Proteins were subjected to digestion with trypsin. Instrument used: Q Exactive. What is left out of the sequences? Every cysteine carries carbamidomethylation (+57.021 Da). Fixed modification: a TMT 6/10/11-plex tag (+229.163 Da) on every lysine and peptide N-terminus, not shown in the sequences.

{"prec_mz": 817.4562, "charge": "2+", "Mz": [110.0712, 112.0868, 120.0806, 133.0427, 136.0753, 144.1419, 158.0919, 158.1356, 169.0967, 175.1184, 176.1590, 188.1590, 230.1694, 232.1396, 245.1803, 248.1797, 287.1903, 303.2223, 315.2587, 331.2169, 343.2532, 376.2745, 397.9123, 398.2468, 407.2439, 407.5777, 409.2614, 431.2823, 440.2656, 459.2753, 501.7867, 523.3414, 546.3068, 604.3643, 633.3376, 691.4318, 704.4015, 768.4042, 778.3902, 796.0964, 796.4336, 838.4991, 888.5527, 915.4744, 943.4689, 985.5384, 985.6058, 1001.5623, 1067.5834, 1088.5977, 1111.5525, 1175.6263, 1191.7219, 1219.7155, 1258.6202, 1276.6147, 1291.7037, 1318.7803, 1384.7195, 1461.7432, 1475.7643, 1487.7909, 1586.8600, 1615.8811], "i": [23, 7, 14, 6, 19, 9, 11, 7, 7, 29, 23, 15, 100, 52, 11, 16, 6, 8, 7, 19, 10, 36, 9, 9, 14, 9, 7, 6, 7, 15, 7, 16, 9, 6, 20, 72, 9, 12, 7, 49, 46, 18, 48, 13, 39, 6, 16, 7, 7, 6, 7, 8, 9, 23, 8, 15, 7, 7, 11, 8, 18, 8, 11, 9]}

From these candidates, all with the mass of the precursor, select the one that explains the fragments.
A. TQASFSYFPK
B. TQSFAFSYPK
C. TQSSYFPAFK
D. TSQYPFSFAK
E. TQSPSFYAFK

C; TQSSYFPAFK.

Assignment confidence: very strong
Peak assignments: 230.1694 -> cleaved tag; 691.4318 -> y4; 943.4689 -> b6; 376.2745 -> y1; 633.3376 -> b4; 136.0753 -> Y immonium; 331.2169 -> b1; 838.4991 -> y5; 523.3414 -> y2; 459.2753 -> b2; 120.0806 -> F immonium; 915.4744 -> a6; 546.3068 -> b3; 1258.6202 -> b9; 303.2223 -> a1; 1175.6263 -> y8; 1111.5525 -> b8; 778.3902 -> b5-H2O; 1001.5623 -> y6; 431.2823 -> a2; 1088.5977 -> y7